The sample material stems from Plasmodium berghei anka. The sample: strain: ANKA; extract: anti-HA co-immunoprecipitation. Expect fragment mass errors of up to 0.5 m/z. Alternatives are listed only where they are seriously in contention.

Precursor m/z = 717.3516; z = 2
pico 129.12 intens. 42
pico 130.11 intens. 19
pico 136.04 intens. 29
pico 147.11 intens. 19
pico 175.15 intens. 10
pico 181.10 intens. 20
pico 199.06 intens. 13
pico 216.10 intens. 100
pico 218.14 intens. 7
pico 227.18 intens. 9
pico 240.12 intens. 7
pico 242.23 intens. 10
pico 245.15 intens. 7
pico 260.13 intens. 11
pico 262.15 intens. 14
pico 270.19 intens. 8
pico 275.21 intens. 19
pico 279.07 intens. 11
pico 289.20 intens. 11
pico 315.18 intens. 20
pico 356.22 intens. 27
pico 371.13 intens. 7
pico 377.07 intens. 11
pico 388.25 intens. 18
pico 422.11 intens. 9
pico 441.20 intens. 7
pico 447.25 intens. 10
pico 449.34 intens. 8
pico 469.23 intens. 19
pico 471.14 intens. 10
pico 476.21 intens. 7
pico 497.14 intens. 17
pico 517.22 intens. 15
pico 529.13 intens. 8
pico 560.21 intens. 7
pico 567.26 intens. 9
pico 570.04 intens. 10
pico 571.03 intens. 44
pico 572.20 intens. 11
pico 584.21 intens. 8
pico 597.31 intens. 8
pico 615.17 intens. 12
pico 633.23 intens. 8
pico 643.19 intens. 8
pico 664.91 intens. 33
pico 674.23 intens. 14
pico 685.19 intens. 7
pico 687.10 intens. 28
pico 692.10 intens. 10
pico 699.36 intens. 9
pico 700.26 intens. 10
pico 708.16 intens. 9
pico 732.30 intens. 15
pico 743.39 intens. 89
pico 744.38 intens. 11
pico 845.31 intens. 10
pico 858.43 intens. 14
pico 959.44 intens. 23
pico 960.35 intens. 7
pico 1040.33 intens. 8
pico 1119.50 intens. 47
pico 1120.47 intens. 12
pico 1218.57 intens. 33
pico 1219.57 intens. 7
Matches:
- SQVC(+57.02)TDPEEIKK (prob. 0.99)
Elemental formula: C59H100N16O23S; Theoretical neutral mass: 1432.6868 Da; Intensity explained: 53%; Backbone bonds with an ion: 9 of 11; Stretches of unproven order: S1-Q2, P7-E8
Annotation:
- y1, 147.11
- y2, 275.21
- y3, 388.25
- y4, 517.22
- y6, 743.39
- y7, 858.43
- y8, 959.44
- y9, 1119.50
- y9++, 560.21
- y10, 1218.57
- b2, 216.10
- b3, 315.18
- y1-H2O, 129.12
- y3-NH3, 371.13
- y11-H2O++, 664.91
- b2-NH3, 199.06
- b6-NH3, 674.23
- a4, 447.25
- prec-H2O++, 708.16
- y6 13C, 744.38
- y8 13C, 960.35
- y9 13C, 1120.47
- y10 13C, 1219.57